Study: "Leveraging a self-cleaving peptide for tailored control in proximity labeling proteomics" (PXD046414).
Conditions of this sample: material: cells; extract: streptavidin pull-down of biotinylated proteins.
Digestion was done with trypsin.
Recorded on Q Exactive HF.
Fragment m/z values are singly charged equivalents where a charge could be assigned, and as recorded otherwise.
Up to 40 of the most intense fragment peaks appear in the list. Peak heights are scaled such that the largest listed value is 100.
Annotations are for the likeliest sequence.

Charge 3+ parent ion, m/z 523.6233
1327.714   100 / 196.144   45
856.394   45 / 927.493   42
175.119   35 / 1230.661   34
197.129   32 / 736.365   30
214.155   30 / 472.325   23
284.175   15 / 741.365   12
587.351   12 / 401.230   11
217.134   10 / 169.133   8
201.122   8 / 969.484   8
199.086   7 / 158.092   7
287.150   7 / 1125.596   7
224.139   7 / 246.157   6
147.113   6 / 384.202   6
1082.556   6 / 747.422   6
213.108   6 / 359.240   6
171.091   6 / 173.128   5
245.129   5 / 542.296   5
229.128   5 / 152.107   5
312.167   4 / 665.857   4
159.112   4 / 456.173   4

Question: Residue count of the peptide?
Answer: Peptide length = 13 residues.

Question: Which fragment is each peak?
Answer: 175.119 is y1 +R, 246.157 is y2 +A, 359.240 is y3 +L, 472.325 is y4 +L, 587.351 is y5 +D, 927.493 is y8 +PQD, 542.296 is y9^2 +R, 1230.661 is y10 +F, 1327.714 is y11 +P, 158.092 is y1-17, 229.128 is y2-17, 224.139 is b2-18, 214.155 is a2, 217.134 is int(PF-28), 245.129 is int(PF), 401.230 is int(PFR), 456.173 is int(PQDD), 741.365 is int(PFRPQD)

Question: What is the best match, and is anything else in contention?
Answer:
- QLPFRPQDDLLAR (99%)

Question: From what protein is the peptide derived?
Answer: Histone-lysine N-methyltransferase 2C (KMT2C, Q8NEZ4), residues 3948 to 3960.

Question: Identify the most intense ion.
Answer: The peak at m/z 1327.714 is assigned to y11, which represents the last 11 residues (PFRPQDDLLAR), charge 1+.

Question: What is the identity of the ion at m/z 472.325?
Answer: Peak at m/z 472.325, assigned y4: the last 4 residues (LLAR), charge 1+.